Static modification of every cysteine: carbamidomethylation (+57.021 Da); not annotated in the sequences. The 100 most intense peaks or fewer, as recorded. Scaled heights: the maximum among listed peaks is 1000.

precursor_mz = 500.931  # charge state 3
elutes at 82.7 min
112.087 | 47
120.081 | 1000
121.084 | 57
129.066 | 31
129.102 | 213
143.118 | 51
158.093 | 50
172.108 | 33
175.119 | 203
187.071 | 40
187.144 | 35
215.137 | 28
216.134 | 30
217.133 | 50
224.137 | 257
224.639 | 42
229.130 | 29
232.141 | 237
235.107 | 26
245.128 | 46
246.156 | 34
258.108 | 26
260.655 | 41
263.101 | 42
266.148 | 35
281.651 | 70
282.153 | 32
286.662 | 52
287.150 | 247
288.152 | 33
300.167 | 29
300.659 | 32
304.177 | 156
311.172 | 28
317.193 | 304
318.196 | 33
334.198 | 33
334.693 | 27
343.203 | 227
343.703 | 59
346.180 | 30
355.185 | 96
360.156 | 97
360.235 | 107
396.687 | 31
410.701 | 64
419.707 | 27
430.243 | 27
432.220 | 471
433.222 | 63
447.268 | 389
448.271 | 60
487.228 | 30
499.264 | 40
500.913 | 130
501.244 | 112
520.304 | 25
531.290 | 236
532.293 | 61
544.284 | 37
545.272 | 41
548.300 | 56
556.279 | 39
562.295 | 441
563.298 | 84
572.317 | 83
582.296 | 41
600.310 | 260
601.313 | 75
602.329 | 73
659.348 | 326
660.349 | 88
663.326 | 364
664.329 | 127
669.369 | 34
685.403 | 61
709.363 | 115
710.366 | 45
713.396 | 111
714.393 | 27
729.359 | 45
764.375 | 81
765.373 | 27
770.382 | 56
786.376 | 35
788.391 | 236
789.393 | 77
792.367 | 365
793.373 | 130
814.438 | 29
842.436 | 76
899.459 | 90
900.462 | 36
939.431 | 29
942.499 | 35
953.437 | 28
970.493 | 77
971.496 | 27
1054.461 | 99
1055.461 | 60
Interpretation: IDRNTLEGAVDAAR 0.99
Modified residues: none; Molecular formula: C61H105N21O23; Share of listed intensity explained: 35%; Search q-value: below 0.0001; Protein match: Uncharacterized protein (LtaPh_2316300, A0A640KGG8); Protein positions: 762-775; Observed mass: 1499.771 Da
Fragment assignments: imm(R-NH3) (112.087) | y1-NH3 (158.093) | y1 (175.119) | y2-NH3 (229.130) | y2 (246.156) | internal EGA (258.108) | y5^2 (266.148) | y3-NH3 (300.167) | b5^2 (300.659) | y3 (317.193) | y3+i (318.196) | y4 (432.220) | y4+i (433.222) | internal DRNT (487.228) | b4 (499.264) | y5 (531.290) | y5+i (532.293) | a5 (572.317) | b5-H2O (582.296) | b5 (600.310) | b5+i (601.313) | y6 (602.329) | y7 (659.348) | y7+i (660.349) | a6 (685.403) | b6 (713.396) | y8-H2O (770.382) | y8 (788.391) | y8+i (789.393) | a7 (814.438) | b7 (842.436) | b8 (899.459) | b8+i (900.462) | a9 (942.499) | b9 (970.493) | b9+i (971.496)
Probably co-isolated: FRPFDEFDSKGR [z=3] - y2 (232.141) | b2 (304.177) | y3 (360.235) | y4 (447.268) | b4 (548.300) | y5 (562.295) | b5 (663.326) | y6 (709.363) | b6 (792.367) | b7 (939.431) | y8 (953.437) | b8 (1054.461)

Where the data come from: The study's record names Leishmania tarentolae and Trypanosoma cruzi cruzi. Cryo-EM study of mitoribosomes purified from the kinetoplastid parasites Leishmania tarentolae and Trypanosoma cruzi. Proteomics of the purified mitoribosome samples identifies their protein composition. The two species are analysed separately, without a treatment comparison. The peptides come from proteins digested with trypsin. Instrument: Q Exactive; fragmentation: HCD.